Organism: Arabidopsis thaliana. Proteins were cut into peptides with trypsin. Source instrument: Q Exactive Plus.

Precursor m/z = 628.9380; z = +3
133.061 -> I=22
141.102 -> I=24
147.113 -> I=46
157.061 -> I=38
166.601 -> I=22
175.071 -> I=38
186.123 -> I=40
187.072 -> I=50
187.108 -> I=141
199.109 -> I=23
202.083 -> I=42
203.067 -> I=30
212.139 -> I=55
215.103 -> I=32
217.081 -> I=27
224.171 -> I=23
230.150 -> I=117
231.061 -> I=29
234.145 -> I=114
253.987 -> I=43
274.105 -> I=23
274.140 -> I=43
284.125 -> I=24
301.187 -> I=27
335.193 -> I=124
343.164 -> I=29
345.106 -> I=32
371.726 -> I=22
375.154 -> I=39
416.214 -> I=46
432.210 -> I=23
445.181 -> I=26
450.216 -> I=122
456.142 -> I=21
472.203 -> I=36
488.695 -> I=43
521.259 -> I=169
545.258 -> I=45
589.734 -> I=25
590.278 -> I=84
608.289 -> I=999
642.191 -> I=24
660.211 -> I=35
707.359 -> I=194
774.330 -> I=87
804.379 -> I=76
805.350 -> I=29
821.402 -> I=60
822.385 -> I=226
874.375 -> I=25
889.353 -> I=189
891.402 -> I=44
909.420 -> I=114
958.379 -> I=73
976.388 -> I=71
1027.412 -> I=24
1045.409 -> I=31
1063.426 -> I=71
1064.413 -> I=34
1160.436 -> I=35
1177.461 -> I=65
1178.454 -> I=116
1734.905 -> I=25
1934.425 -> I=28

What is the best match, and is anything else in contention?
#1 TKADEGGDDSSN(deam)VSADTSK: strong

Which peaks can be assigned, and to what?
608.289 y6, 822.385 y8, 707.359 y7, 889.353 b9, 521.259 y5, 187.108 int VS, 335.193 y3, 450.216 y4, 230.150 b2, 1178.454 b12, 234.145 y2, 909.420 y9, 774.330 b8, 590.278 y6-H2O, 804.379 y8-H2O, 958.379 b10-H2O, 1063.426 b11, 976.388 b10, 212.139 b2-H2O, 187.072 int AD, 416.214 b4, 147.113 y1, 545.258 b5, 891.402 y9-H2O, 488.695 b10++, 375.154 int SADT, 175.071 int SS, 157.061 int SS-H2O, 1160.436 b12-H2O, 215.103 int N(deam)V, 345.106 int GGDD, 1045.409 b11-H2O, 203.067 int DS, 231.061 int DD, 805.350 y8-NH3, 217.081 int DT, 301.187 b3, 445.181 b9++, 274.105 int SAD, 432.210 y4-H2O

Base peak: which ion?
The peak at m/z 608.289 is assigned to y6, which represents the last 6 residues (SADTSK), charge 1+.

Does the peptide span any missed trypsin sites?
1: after K2.

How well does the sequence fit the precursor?
Theoretical m/z = 628.9362, thus error = +2.8 ppm.